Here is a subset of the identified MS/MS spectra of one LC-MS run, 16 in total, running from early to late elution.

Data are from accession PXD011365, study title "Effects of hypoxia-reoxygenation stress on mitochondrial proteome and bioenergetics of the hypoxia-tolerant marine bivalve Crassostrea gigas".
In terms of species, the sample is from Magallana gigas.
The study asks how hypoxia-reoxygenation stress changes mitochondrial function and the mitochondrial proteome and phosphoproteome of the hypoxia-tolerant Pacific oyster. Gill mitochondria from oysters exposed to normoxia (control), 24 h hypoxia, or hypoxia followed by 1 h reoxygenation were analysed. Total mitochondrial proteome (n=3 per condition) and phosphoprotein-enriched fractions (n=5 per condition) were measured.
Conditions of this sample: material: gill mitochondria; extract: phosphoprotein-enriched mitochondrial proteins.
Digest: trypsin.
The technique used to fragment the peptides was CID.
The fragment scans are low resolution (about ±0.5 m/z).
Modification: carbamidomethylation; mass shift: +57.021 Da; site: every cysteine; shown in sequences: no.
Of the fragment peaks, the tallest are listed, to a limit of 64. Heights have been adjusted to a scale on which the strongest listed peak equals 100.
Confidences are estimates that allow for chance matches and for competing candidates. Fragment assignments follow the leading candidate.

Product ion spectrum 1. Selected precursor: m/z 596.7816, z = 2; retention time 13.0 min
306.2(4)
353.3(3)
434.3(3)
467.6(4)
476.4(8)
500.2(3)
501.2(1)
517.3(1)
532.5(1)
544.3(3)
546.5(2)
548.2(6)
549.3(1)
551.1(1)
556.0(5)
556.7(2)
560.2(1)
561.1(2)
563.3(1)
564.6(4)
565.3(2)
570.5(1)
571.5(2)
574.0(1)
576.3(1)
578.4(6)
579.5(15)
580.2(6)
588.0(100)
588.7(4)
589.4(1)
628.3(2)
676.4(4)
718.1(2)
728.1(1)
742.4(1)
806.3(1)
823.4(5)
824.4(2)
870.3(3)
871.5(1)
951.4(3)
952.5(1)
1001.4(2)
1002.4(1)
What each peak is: 588.0: precursor-H2O²⁺ | 476.4: y7²⁺ | 548.2: y4 | 823.4: y6 | 306.2: y2 | 676.4: y5 | 500.2: b4-NH3 | 951.4: y7 | 434.3: y3 | 353.3: b3-NH3 | 870.3: b7-NH3 | 1001.4: b8-NH3 | 824.4: y6 isotope | 952.5: y7 isotope | 501.2: b4-NH3 isotope | 549.3: y4 isotope | 871.5: b7-NH3 isotope | 1002.4: b8-NH3 isotope
Match: QIQM(+15.99)QNQMR [99%]
Error: -0.2 ppm

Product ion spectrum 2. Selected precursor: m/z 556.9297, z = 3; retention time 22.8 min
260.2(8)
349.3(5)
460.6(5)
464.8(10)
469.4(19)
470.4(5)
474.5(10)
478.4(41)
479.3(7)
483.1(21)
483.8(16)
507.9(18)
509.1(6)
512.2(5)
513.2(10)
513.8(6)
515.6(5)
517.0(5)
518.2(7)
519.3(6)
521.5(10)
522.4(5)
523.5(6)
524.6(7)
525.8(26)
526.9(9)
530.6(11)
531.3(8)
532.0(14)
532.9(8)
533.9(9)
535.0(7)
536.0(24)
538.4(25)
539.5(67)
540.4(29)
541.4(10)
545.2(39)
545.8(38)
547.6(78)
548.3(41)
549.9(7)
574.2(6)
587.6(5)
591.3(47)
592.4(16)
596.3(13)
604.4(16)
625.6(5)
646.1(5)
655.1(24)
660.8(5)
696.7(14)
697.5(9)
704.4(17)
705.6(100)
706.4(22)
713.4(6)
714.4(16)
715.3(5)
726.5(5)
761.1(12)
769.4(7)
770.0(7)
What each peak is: 705.6: y12²⁺ | 539.5: b9²⁺ | 591.3: y5 | 478.4: y4 or y8²⁺ | 536.0: y9²⁺ | 655.1: y11²⁺ | 483.1: b8²⁺ | 704.4: y6 or b12²⁺ | 604.4: y10²⁺ | 592.4: y5 isotope | 714.4: b6 | 596.3: b10²⁺ | 260.2: b2 | 660.8: b11²⁺ | 715.3: b6 isotope | 349.3: y3
Match: MQTTHDNHLIESSR [99%]
Error: -0.8 ppm

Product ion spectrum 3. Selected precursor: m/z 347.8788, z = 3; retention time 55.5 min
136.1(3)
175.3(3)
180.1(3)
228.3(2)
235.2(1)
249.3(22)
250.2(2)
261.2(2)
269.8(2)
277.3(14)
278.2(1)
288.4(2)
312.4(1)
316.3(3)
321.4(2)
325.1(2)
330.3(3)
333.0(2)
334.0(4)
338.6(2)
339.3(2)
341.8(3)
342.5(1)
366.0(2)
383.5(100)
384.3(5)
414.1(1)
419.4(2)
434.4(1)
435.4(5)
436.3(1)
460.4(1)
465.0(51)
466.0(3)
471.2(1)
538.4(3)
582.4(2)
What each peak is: 383.5: y6²⁺ | 465.0: y7²⁺ | 249.3: a2 | 277.3: b2 | 334.0: y5²⁺ | 538.4: y4 | 175.3: y1 | 136.1: immonium Y | 269.8: y4²⁺
Match: LYVQHLLR [99%]
Error: +1.4 ppm

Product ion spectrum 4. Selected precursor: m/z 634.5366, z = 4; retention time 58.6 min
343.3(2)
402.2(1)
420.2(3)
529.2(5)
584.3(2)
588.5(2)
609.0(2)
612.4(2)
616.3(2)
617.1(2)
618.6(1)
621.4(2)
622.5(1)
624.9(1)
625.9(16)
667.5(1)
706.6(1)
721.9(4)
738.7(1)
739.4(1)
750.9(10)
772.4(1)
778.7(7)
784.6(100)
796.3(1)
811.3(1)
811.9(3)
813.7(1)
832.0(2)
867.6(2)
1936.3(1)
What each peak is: 784.6: y21³⁺ | 750.9: y20³⁺ | 721.9: y19³⁺
Match: AITSYEHAADYYKGEESNSSANK [90%]
Error: -1.0 ppm

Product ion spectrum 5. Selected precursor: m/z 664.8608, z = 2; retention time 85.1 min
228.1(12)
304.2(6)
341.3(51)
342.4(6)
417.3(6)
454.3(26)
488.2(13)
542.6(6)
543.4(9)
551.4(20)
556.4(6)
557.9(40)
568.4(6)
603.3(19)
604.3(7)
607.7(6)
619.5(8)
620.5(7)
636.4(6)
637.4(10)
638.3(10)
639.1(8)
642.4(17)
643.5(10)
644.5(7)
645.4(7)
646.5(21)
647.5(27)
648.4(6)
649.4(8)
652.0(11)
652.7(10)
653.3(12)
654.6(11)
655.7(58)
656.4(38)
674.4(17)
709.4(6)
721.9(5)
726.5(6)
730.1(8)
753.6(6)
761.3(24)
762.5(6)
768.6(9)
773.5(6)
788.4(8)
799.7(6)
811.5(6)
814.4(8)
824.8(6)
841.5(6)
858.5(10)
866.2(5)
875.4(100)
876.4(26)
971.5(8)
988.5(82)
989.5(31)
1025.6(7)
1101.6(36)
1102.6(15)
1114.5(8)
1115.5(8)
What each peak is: 875.4: y8 | 988.5: y9 | 655.7: precursor-H2O²⁺ | 341.3: b3 | 1101.6: y10 | 989.5: y9 isotope | 876.4: y8 isotope | 454.3: b4 | 761.3: y7 | 551.4: b5-NH3 or y10²⁺ | 603.3: y5 | 674.4: y6 | 1102.6: y10 isotope | 488.2: y4 | 228.1: b2 | 638.3: b6-NH3 | 637.4: b6-H2O | 971.5: y9-NH3 | 1025.6: b10 | 604.3: y5 isotope | 709.4: b7-NH3 | 417.3: y3 | 762.5: y7 isotope | 568.4: b5 | 841.5: b8 | 304.2: y2 | 726.5: b7
Match: NLLINSADAIER [99%]
Error: -1.9 ppm

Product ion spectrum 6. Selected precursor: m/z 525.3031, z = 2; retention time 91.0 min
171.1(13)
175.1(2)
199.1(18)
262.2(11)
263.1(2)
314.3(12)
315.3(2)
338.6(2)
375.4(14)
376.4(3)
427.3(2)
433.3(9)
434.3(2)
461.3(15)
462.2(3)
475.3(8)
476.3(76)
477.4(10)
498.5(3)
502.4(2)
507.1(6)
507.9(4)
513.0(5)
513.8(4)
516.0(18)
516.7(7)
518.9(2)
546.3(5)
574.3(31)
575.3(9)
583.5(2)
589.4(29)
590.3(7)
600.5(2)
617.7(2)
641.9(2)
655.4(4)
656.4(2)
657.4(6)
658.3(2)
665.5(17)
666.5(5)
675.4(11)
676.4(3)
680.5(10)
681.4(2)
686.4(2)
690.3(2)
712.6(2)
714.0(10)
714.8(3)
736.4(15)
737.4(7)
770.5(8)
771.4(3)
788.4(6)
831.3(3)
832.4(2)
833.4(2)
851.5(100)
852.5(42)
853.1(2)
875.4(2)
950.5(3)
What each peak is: 851.5: y7 | 476.3: y4 | 852.5: y7 isotope | 574.3: b5 | 589.4: y5 | 199.1: b2 | 736.4: y6 | 461.3: b4 | 375.4: y3 | 171.1: a2 | 314.3: b3 | 262.2: y2 | 675.4: b6 | 477.4: y4 isotope | 575.3: b5 isotope | 433.3: a4 | 770.5: b7-H2O | 590.3: y5 isotope | 737.4: y6 isotope | 657.4: b6-H2O | 788.4: b7 | 546.3: a5 | 676.4: b6 isotope | 376.4: y3 isotope | 771.4: b7-H2O isotope | 950.5: y8 | 462.2: b4 isotope | 658.3: b6-H2O isotope | 175.1: y1
Match: VVDFITISR [99%]
Error: -0.0 ppm

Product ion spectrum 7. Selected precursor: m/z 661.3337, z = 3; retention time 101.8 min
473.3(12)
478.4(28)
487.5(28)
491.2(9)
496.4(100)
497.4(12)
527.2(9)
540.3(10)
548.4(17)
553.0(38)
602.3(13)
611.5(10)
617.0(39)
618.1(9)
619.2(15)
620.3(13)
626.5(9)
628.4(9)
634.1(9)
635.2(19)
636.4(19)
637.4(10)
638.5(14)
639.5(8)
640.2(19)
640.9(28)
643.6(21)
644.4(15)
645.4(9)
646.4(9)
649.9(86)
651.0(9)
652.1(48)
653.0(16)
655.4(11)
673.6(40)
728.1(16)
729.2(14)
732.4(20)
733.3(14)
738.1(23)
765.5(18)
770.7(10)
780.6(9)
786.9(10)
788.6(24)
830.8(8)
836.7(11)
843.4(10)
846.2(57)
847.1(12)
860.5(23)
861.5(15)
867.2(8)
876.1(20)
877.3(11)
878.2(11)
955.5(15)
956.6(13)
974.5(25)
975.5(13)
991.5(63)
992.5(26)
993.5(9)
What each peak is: 496.4: y8²⁺ or b8²⁺ | 991.5: y8 or b8 | 846.2: y14²⁺ | 673.6: y11²⁺ | 617.0: y10²⁺ | 553.0: y9²⁺ | 788.6: y13²⁺ | 738.1: y12²⁺ | 860.5: b7-H2O | 732.4: b6-H2O | 636.4: y5 | 765.5: y6 or b13-H2O²⁺ | 861.5: b7-H2O isotope
Match: QYDTELKLPEESNFIR [99%]
Error: -0.0 ppm

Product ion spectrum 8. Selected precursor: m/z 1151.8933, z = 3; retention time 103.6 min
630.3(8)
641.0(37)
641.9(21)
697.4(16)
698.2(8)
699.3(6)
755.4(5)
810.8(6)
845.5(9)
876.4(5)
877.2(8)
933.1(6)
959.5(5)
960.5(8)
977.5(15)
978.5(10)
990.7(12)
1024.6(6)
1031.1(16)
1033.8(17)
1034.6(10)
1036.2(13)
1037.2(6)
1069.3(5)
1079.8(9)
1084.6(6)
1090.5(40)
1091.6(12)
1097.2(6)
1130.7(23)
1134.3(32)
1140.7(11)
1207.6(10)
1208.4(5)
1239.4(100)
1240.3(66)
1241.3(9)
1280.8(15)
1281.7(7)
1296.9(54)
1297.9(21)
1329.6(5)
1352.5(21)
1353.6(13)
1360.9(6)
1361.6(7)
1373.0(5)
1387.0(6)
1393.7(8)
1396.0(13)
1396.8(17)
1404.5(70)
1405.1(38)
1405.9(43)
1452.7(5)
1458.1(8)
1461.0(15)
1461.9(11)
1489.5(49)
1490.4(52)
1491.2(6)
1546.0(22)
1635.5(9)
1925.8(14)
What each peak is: 1239.4: y22²⁺ | 1404.5: y25²⁺ | 1296.9: y23²⁺ | 1489.5: y27²⁺ | 1090.5: y19²⁺ or y29³⁺ | 641.0: y11²⁺ | 1033.8: y18²⁺ | 1031.1: b19²⁺ | 697.4: y12²⁺ | 977.5: b9 | 1461.0: y26²⁺ | 1280.8: y11 | 1036.2: y28³⁺ | 978.5: b9 isotope | 845.5: b8-NH3 | 630.3: b6-NH3 | 1393.7: y12 | 960.5: b9-NH3 | 1281.7: y11 isotope | 1360.9: y24²⁺ | 1024.6: y18-H2O²⁺ | 933.1: y16²⁺ | 959.5: b9-H2O | 1069.3: y9 | 876.4: y15²⁺
Match: GQYQGLSQDPNSLSNLDQDLPNNM(+15.99)IHQVAIK [90%]
Error: -1.4 ppm

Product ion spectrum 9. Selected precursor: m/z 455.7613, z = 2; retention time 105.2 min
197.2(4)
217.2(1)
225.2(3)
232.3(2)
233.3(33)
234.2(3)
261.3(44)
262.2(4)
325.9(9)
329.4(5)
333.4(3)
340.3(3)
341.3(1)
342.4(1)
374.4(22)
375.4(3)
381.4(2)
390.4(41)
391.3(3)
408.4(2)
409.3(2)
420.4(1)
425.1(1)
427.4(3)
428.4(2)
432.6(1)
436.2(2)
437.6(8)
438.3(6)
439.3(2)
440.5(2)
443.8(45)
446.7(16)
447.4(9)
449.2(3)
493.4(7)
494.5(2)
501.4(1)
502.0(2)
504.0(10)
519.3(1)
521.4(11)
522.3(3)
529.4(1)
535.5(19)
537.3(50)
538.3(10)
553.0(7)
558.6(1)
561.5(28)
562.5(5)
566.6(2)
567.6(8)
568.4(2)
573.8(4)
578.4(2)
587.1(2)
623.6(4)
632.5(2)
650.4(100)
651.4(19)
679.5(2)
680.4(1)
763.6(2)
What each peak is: 650.4: y6 | 537.3: y5 | 261.3: b2 | 390.4: y4 | 233.3: a2 | 374.4: b3 | 651.4: y6 isotope | 446.7: precursor-H2O²⁺ | 521.4: b4 | 538.3: y5 isotope | 325.9: y6²⁺ | 493.4: a4 | 375.4: b3 isotope | 522.3: b4 isotope | 333.4: y3 | 391.3: y4 isotope | 679.5: b6
Match: FLLFGTGR [99%]
Error: +0.9 ppm

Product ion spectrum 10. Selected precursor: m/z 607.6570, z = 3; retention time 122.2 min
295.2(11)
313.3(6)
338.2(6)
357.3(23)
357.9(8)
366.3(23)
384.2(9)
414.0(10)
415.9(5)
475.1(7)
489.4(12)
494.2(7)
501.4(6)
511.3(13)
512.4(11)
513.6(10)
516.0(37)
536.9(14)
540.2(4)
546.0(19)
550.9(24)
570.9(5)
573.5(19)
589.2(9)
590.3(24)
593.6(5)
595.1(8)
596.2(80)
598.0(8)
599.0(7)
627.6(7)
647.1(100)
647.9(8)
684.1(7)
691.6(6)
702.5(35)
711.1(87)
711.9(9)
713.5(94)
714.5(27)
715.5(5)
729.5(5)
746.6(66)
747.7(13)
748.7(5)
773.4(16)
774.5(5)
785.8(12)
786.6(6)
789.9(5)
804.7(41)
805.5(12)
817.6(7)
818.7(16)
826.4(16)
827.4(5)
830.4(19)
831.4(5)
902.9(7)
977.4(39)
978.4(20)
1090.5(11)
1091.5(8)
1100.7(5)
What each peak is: 647.1: y11²⁺ | 713.5: y6 | 711.1: y12²⁺ | 746.6: y13²⁺ | 977.4: b10-H2O | 516.0: y9²⁺ | 714.5: y6 isotope | 357.3: y6²⁺ | 978.4: b10-H2O isotope | 830.4: b9-H2O | 573.5: y10²⁺ | 546.0: b11-H2O²⁺ or y15³⁺ | 773.4: b8-H2O | 826.4: y7 | 818.7: y15²⁺ | 511.3: b6-H2O | 489.4: b10-H2O²⁺ | 1090.5: b11-H2O | 414.0: y7²⁺ | 384.2: b5-NH3 | 1091.5: b11-H2O isotope | 501.4: y4 | 774.5: b8-H2O isotope | 827.4: y7 isotope | 789.9: y14²⁺
Match: QGGSAQFDGFIPDLLKK [99%]
Error: +1.3 ppm

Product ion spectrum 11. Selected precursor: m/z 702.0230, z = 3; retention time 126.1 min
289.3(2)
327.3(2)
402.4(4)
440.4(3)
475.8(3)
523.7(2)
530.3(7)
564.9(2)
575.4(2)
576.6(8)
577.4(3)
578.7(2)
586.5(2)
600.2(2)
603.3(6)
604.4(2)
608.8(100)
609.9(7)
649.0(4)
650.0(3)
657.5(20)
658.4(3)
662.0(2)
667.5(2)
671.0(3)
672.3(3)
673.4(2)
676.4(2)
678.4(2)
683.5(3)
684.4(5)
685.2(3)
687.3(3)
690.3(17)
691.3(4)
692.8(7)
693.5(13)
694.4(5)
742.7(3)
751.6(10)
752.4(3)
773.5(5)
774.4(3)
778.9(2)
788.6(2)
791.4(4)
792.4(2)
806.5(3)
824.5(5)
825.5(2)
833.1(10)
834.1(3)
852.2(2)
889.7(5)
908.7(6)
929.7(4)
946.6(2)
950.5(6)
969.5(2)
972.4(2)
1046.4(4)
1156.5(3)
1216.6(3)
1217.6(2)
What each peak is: 608.8: y9²⁺ | 657.5: y10²⁺ | 690.3: b6 | 693.5: y5 | 833.1: y13²⁺ | 751.6: y12²⁺ | 530.3: y4 | 603.3: b5 | 773.5: b7-H2O | 694.4: y5 isotope | 791.4: b7 | 691.3: b6 isotope | 1216.6: y9 | 806.5: y6 | 440.4: b4 | 604.4: b5 isotope | 792.4: b7 isotope | 327.3: b3 | 969.5: y7 | 1217.6: y9 isotope
Match: VNLLYSTPSCYLYQLNR [99%]
Error: +0.6 ppm

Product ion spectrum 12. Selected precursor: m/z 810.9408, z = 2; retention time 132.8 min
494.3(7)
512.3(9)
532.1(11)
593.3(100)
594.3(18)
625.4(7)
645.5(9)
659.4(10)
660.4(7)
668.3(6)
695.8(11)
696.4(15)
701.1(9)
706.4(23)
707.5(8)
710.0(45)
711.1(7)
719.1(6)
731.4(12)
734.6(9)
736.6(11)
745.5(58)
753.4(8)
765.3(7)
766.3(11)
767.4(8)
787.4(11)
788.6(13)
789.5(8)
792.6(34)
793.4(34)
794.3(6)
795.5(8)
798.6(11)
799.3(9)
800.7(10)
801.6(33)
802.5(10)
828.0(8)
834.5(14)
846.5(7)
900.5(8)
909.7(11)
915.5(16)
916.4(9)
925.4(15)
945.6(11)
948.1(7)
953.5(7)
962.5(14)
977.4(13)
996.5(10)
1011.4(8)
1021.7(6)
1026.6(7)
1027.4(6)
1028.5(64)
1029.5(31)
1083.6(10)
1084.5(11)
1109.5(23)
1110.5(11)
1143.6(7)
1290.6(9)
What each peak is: 593.3: y5 | 1028.5: b9 | 710.0: y12-H2O²⁺ | 801.6: precursor-H2O²⁺ | 1029.5: b9 isotope | 706.4: y6 | 1109.5: y9 | 594.3: y5 isotope | 915.5: b8 | 834.5: y7 | 962.5: y8 | 787.4: b7 | 1110.5: y9 isotope | 659.4: b6 | 916.4: b8 isotope | 512.3: b5 | 707.5: y6 isotope | 1011.4: b9-NH3 | 494.3: b5-H2O | 719.1: y12²⁺
Match: ALVEVFQQLPFSSR [90%]
Error: -0.1 ppm

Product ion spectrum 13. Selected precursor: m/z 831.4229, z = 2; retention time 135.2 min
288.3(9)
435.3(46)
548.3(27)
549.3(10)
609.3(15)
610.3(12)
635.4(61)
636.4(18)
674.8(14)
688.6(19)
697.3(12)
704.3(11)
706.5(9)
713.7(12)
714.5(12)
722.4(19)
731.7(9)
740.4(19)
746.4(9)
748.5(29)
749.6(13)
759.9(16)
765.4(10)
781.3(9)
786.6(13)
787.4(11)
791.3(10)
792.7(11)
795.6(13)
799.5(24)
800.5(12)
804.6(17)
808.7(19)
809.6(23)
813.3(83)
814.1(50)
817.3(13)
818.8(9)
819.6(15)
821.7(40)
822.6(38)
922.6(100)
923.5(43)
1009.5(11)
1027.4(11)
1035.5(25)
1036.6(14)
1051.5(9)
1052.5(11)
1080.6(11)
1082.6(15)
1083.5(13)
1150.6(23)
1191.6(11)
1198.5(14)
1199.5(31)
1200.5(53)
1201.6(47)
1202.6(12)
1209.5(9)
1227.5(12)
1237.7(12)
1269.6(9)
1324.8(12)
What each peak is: 922.6: y8 | 635.4: y5 | 435.3: y3 | 923.5: y8 isotope | 748.5: y6 | 548.3: y4 | 1035.5: y9 | 1150.6: y10 | 722.4: b7-H2O | 740.4: b7 | 636.4: y5 isotope | 609.3: b6-H2O | 1036.6: y9 isotope | 749.6: y6 isotope | 1237.7: y11 | 1227.5: b12 | 1324.8: y12 | 1009.5: b10-H2O | 1027.4: b10 | 549.3: y4 isotope | 1209.5: b12-H2O | 288.3: y2 | 706.5: y13²⁺
Match: YSSSSDLSSLSIFLR [99%]
Error: +0.3 ppm

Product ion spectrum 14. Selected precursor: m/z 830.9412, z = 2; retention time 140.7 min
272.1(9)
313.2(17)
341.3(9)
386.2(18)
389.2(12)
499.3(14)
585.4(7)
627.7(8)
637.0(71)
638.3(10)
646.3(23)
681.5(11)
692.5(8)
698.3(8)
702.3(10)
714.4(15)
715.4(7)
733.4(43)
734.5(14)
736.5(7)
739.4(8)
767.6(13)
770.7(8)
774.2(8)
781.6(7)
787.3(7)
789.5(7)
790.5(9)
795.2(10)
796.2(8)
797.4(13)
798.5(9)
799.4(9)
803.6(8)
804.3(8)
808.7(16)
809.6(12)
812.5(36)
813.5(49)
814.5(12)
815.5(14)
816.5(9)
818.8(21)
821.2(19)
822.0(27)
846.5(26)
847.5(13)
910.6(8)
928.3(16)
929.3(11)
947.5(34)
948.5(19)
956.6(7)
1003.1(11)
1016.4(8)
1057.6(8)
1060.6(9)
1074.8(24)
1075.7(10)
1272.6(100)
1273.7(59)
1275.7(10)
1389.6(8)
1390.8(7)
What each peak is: 1272.6: y11 | 637.0: y11²⁺ | 1273.7: y11 isotope | 733.4: y6 | 947.5: y8 | 822.0: precursor-H2O²⁺ | 846.5: y7 | 646.3: y5 | 948.5: y8 isotope | 386.2: y3 | 928.3: b9 | 714.4: b7 | 815.5: b8 | 734.5: y6 isotope | 499.3: y4 | 797.4: b8-H2O | 847.5: y7 isotope | 389.2: b4 | 929.3: b9 isotope | 702.3: y12²⁺ | 1275.7: b12 | 1060.6: y9 | 816.5: b8 isotope | 272.1: y2 | 1389.6: b13 | 774.2: y14²⁺ | 1390.8: b13 isotope | 787.3: a8
Match: LSGMPDLTLSFINPR [99%]
Error: +1.5 ppm

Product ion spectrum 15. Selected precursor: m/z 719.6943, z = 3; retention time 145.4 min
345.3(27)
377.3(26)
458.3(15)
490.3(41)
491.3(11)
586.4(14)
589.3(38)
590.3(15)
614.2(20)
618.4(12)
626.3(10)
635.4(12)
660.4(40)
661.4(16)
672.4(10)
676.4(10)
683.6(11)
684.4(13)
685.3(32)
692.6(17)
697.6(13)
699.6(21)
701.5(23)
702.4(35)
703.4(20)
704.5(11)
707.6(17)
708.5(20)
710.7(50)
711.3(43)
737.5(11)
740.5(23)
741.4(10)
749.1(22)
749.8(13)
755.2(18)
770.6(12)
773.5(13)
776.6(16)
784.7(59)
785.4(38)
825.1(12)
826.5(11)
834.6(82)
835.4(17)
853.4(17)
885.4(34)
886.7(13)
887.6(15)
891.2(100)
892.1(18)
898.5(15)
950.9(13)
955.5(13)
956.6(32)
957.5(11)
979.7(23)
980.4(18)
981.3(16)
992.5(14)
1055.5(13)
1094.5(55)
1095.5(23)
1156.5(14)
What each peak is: 891.2: b17²⁺ | 834.6: b16²⁺ | 784.7: b15²⁺ | 490.3: y4 | 660.4: y6 | 589.3: y5 | 956.6: b18²⁺ | 377.3: y3 | 740.5: b14-H2O²⁺ | 661.4: y6 isotope | 898.5: y17²⁺ | 590.3: y5 isotope | 955.5: b9 | 773.5: y7 | 825.1: y16²⁺ | 635.4: b12²⁺ | 491.3: y4 isotope
Match: VVYFTNSGSEANDLAVLMAR [90%]
Error: +1.8 ppm

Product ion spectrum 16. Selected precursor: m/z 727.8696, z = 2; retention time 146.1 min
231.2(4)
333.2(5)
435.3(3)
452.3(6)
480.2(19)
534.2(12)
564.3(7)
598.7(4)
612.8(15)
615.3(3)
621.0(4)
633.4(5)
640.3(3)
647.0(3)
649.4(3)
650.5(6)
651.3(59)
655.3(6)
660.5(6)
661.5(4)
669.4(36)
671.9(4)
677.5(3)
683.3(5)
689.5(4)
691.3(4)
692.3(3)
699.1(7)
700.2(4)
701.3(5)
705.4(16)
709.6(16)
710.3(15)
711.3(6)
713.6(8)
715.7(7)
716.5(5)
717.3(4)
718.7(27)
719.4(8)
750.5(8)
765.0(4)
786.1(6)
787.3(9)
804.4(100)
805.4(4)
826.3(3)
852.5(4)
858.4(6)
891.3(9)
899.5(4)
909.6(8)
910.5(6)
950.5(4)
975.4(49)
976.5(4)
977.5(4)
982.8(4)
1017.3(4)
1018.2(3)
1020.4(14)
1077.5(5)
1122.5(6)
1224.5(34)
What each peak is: 804.4: b7 | 651.3: y6 | 975.4: y9 | 1224.5: b11 | 718.7: precursor-H2O²⁺ | 480.2: b4 | 705.4: b6 | 1020.4: b9 | 787.3: b7-NH3 | 891.3: b8 | 750.5: y7 | 564.3: y5 | 1122.5: y10 | 452.3: a4 | 333.2: b3 | 633.4: y6-H2O | 1077.5: b10 | 231.2: y2 | 976.5: y9 isotope | 805.4: b7 isotope | 435.3: y4
Match: FGQFPQVSEGFLV [99%]
Error: +0.3 ppm